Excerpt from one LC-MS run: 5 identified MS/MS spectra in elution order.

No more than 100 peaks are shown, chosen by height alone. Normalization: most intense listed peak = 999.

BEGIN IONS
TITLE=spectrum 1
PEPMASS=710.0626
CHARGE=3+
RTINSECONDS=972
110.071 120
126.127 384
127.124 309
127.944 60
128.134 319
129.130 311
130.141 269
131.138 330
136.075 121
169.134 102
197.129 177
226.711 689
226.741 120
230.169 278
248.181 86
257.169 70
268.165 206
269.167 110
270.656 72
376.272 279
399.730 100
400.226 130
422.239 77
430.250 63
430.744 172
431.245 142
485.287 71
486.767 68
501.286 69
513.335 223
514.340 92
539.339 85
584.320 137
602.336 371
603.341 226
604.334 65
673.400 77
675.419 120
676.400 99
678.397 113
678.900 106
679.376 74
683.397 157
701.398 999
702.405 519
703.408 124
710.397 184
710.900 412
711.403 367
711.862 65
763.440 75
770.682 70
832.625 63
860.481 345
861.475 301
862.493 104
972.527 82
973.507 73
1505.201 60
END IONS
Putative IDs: {"(tmt)-EAATVPVAATQPSYHK(tmt)": 0.99}
Modifications: a TMT 6/10/11-plex tag on the N-terminus and a TMT 6/10/11-plex tag on K16; Monoisotopic mass: 2127.1730 Da; Backbone bonds with an ion: 9 of 15
Explained peaks:
110.071  imm(H)
126.127  reporter
127.124  reporter
128.134  reporter
129.130  reporter
130.141  reporter
131.138  reporter
136.075  imm(Y)
169.134  internal-VP-CO
197.129  internal-VP
230.169  intact tag
257.169  y(2)(2+)
268.165  internal-PVA
376.272  y(1)
422.239  y(5)-NH3(2+)
430.250  b(2)
430.744  y(5)(2+)
431.245  y(5)(2+) iso1
501.286  b(3)
513.335  y(2)
514.340  y(2) iso1
584.320  b(4)-H2O
602.336  b(4)
603.341  b(4) iso1
604.334  b(4) iso2
673.400  a(5)
676.400  y(3)
683.397  b(5)-H2O
701.398  b(5)
702.405  b(5) iso1
703.408  b(5) iso2
763.440  y(4)
860.481  y(5)
861.475  y(5) iso1
862.493  y(5) iso2

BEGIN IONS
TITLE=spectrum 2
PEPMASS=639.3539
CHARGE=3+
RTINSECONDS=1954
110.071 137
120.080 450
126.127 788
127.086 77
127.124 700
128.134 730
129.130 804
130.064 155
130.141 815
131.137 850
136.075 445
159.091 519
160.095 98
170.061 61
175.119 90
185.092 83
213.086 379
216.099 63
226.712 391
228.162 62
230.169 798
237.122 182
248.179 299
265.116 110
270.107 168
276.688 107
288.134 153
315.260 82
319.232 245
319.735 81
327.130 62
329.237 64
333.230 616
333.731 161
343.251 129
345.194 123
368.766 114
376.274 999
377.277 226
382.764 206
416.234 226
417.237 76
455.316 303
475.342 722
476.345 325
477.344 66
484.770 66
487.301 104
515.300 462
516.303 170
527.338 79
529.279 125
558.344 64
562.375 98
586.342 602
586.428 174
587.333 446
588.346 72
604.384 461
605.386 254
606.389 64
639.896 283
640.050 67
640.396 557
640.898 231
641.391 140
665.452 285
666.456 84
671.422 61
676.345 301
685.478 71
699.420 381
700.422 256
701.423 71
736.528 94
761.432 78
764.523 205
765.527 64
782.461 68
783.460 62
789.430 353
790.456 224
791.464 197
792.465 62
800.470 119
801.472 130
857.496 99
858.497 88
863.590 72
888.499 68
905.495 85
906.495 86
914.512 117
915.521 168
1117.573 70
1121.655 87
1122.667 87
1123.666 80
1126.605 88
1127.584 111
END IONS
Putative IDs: {"(tmt)-DAVALTGGPDWEVK(tmt)": 0.99}
Modifications: a TMT 6/10/11-plex tag on the N-terminus and a TMT 6/10/11-plex tag on K14; Monoisotopic mass: 1915.0457 Da; Backbone bonds with an ion: 13 of 13
Explained peaks:
126.127  reporter
127.124  reporter
128.134  reporter
129.130  reporter
130.141  reporter
131.137  reporter
159.091  imm(W)
160.095  imm(W) iso1
216.099  internal-TGG
230.169  intact tag
270.107  internal-GPD
327.130  internal-GGPD
345.194  b(1)
376.274  y(1)
377.277  y(1) iso1
416.234  b(2)
417.237  b(2) iso1
475.342  y(2)
476.345  y(2) iso1
477.344  y(2) iso2
487.301  a(3)
515.300  b(3)
516.303  b(3) iso1
558.344  a(4)
586.342  b(4)
604.384  y(3)
605.386  y(3) iso1
606.389  y(3) iso2
671.422  a(5)
699.420  b(5)
700.422  b(5) iso1
701.423  b(5) iso2
782.461  b(6)-H2O
783.460  b(6)-H2O iso1
790.456  y(4)
791.464  y(4) iso1
792.465  y(4) iso2
800.470  b(6)
857.496  b(7)
858.497  b(7) iso1
905.495  y(5)
906.495  y(5) iso1
914.512  b(8)
1126.605  b(10)

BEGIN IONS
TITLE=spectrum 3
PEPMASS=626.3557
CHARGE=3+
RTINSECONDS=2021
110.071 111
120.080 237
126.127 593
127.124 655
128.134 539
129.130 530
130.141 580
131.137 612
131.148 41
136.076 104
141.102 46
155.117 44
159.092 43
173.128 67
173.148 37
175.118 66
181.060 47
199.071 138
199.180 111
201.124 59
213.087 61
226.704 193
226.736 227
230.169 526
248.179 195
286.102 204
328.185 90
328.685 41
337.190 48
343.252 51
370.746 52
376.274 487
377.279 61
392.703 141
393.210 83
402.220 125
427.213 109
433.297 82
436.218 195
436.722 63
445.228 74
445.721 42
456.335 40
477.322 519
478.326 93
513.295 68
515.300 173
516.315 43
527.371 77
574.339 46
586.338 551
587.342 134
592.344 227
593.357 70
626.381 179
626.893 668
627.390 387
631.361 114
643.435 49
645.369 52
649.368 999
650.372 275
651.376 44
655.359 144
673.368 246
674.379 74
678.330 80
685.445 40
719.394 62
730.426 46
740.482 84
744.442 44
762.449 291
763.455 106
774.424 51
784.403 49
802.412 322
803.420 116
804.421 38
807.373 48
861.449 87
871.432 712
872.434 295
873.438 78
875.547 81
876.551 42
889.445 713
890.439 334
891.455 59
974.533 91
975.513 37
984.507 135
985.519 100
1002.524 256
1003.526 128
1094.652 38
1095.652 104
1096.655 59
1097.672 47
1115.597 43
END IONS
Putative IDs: {"(tmt)-GDLASESILLGDTK(tmt)": 0.99}
Modifications: a TMT 6/10/11-plex tag on the N-terminus and a TMT 6/10/11-plex tag on K14; Monoisotopic mass: 1876.0559 Da; Backbone bonds with an ion: 12 of 13
Explained peaks:
126.127  reporter
127.124  reporter
128.134  reporter
129.130  reporter
130.141  reporter
131.137  reporter
131.148  reporter
173.128  internal-SI-CO
201.124  internal-SI
230.169  intact tag
376.274  y(1)
377.279  y(1) iso1
402.220  b(2)
477.322  y(2)
478.326  y(2) iso1
515.300  b(3)
574.339  y(3)-H2O
586.338  b(4)
587.342  b(4) iso1
592.344  y(3)
593.357  y(3) iso1
631.361  y(4)-H2O
645.369  a(5)
649.368  y(4)
650.372  y(4) iso1
651.376  y(4) iso2
655.359  b(5)-H2O
673.368  b(5)
674.379  b(5) iso1
744.442  y(5)-H2O
762.449  y(5)
763.455  y(5) iso1
774.424  a(6)
784.403  b(6)-H2O
802.412  b(6)
803.420  b(6) iso1
804.421  b(6) iso2
861.449  a(7)
871.432  b(7)-H2O
872.434  b(7)-H2O iso1
873.438  b(7)-H2O iso2
889.445  b(7)
890.439  b(7) iso1
891.455  b(7) iso2
974.533  a(8)
984.507  b(8)-H2O
985.519  b(8)-H2O iso1
1002.524  b(8)
1003.526  b(8) iso1
1115.597  b(9)

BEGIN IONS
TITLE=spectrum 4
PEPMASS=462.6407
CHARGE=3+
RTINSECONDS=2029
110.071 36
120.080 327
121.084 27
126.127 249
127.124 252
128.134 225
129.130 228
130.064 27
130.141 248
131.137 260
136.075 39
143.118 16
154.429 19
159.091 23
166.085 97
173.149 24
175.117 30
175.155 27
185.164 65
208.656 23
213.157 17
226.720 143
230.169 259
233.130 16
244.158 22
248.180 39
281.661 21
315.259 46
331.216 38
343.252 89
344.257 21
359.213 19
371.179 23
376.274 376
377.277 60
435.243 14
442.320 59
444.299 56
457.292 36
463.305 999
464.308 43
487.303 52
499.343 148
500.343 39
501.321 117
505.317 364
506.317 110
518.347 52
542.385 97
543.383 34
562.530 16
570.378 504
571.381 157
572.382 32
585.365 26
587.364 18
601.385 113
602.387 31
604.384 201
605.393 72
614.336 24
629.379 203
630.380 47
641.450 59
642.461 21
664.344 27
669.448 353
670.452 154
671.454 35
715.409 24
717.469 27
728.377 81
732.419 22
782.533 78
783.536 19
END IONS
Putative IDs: {"(tmt)-IVGAVLVEK(tmt)": 0.99}
Modifications: a TMT 6/10/11-plex tag on the N-terminus and a TMT 6/10/11-plex tag on K9; Monoisotopic mass: 1384.9059 Da; Backbone bonds with an ion: 8 of 8
Explained peaks:
126.127  reporter
127.124  reporter
128.134  reporter
129.130  reporter
130.141  reporter
131.137  reporter
185.164  internal-VL-CO
213.157  internal-VL
230.169  intact tag
244.158  y(2)-H2O(2+)
315.259  a(1)
343.252  b(1)
344.257  b(1) iso1
376.274  y(1)
377.277  y(1) iso1
442.320  b(2)
487.303  y(2)-H2O
499.343  b(3)
500.343  b(3) iso1
505.317  y(2)
506.317  y(2) iso1
542.385  a(4)
543.383  a(4) iso1
570.378  b(4)
571.381  b(4) iso1
572.382  b(4) iso2
587.364  y(3)-NH3
604.384  y(3)
605.393  y(3) iso1
641.450  a(5)
642.461  a(5) iso1
669.448  b(5)
670.452  b(5) iso1
671.454  b(5) iso2
717.469  y(4)
782.533  b(6)
783.536  b(6) iso1

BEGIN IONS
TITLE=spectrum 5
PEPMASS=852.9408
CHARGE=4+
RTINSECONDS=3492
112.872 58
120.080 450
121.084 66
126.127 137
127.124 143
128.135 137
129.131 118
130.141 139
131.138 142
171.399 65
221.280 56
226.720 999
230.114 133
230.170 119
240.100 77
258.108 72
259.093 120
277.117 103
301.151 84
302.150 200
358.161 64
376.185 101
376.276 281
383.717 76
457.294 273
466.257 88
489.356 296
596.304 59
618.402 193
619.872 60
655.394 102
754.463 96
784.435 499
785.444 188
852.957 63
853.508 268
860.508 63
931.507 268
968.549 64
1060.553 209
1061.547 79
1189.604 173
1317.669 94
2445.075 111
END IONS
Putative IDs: {"(tmt)-GVAPTEFEEQVTQALFDLENTNQELK(tmt)": 0.90}
Modifications: a TMT 6/10/11-plex tag on the N-terminus and a TMT 6/10/11-plex tag on K26; Monoisotopic mass: 3407.7502 Da; Backbone bonds with an ion: 11 of 25
Explained peaks:
120.080  imm(F)
121.084  imm(F) iso1
126.127  reporter
127.124  reporter
128.135  reporter
129.131  reporter
130.141  reporter
131.138  reporter
230.114  internal-TQ
230.170  intact tag
240.100  internal-EQ-H2O
258.108  internal-EQ
259.093  internal-EE
277.117  internal-EF
301.151  internal-TQA
358.161  internal-DLE
376.185  internal-LFD
376.276  y(1)
457.294  b(3)
489.356  y(2)
618.402  y(3)
655.394  b(5)
784.435  b(6)
785.444  b(6) iso1
860.508  y(5)
931.507  b(7)
1060.553  b(8)
1061.547  b(8) iso1
1189.604  b(9)
1317.669  b(10)

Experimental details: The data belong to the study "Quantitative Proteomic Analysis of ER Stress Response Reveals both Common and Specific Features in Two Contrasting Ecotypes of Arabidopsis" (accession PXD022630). In terms of species, the sample is from Arabidopsis thaliana. Recorded for this sample: material: whole seedlings. Digestion was done with trypsin. The mass spectrometer used was Q Exactive, with HCD as the fragmentation method.